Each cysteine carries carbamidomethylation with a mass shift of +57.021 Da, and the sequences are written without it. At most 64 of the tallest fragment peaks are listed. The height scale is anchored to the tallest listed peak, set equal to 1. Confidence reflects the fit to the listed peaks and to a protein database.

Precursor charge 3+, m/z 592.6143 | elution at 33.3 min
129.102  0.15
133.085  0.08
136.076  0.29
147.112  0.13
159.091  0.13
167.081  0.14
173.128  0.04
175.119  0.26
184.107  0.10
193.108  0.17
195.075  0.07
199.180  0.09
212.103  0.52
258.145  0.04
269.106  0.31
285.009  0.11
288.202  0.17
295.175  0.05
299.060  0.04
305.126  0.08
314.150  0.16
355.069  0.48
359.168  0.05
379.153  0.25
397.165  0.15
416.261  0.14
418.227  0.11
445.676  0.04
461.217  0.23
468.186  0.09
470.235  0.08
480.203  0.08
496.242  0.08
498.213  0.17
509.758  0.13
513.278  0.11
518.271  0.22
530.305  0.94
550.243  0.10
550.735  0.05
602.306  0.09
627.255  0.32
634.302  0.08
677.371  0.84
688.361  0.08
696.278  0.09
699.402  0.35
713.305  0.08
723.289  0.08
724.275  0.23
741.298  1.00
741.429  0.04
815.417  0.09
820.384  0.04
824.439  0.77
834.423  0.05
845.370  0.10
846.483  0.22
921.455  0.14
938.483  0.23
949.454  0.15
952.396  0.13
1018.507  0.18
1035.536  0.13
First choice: HMQTENPNFFNQLR
Match confidence: near certain, 99%
Close rivals: n/a
PTMs: none
Elemental formula: C77H114N24O23S
Monoisotopic mass: 1774.8209 Da
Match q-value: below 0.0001
Protein match: SGTA homodimerisation domain-containing protein (NEZAVI_LOCUS4337, A0A9P0EGU6)
Residues: 299-312
Taxon: Nezara viridula
Measured neutral mass: 1774.821 Da
Residues whose order the peaks leave open: H1-M2
Annotated peaks:
129.102  0.15 = unassigned
133.085  0.08 = unassigned
136.076  0.29 = unassigned
147.112  0.13 = unassigned
159.091  0.13 = unassigned
167.081  0.14 = unassigned
173.128  0.04 = unassigned
175.119  0.26 = y1
184.107  0.10 = int(NP-CO)
193.108  0.17 = unassigned
195.075  0.07 = unassigned
199.180  0.09 = unassigned
212.103  0.52 = int(NP)
258.145  0.04 = unassigned
269.106  0.31 = b2
285.009  0.11 = unassigned
288.202  0.17 = y2
295.175  0.05 = unassigned
299.060  0.04 = unassigned
305.126  0.08 = b5-H2O^2
314.150  0.16 = unassigned
355.069  0.48 = unassigned
359.168  0.05 = int(PNF)
379.153  0.25 = b3-H2O
397.165  0.15 = b3
416.261  0.14 = y3
418.227  0.11 = unassigned
445.676  0.04 = unassigned
461.217  0.23 = unassigned
468.186  0.09 = b8-NH3^2
470.235  0.08 = unassigned
480.203  0.08 = b4-H2O
496.242  0.08 = unassigned
498.213  0.17 = b4
509.758  0.13 = y8-NH3^2
513.278  0.11 = y4-NH3
518.271  0.22 = y8^2
530.305  0.94 = y4
550.243  0.10 = unassigned
550.735  0.05 = unassigned
602.306  0.09 = unassigned
627.255  0.32 = b5
634.302  0.08 = unassigned
677.371  0.84 = y5
688.361  0.08 = unassigned
696.278  0.09 = unassigned
699.402  0.35 = unassigned
713.305  0.08 = a6
723.289  0.08 = b6-H2O
724.275  0.23 = b6-NH3
741.298  1.00 = b6
741.429  0.04 = unassigned
815.417  0.09 = unassigned
820.384  0.04 = unassigned
824.439  0.77 = y6
834.423  0.05 = unassigned
845.370  0.10 = unassigned
846.483  0.22 = unassigned
921.455  0.14 = y7-NH3
938.483  0.23 = y7
949.454  0.15 = unassigned
952.396  0.13 = b8
1018.507  0.18 = y8-NH3
1035.536  0.13 = y8

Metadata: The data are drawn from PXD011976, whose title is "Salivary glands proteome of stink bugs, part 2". The sample derives from Nezara viridula. The sample: material: salivary glands; sex and stage: mature female; extract: soluble protein extract, trypsin digest. The peptides come from proteins digested with trypsin. Acquisition instrument: Q Exactive Plus.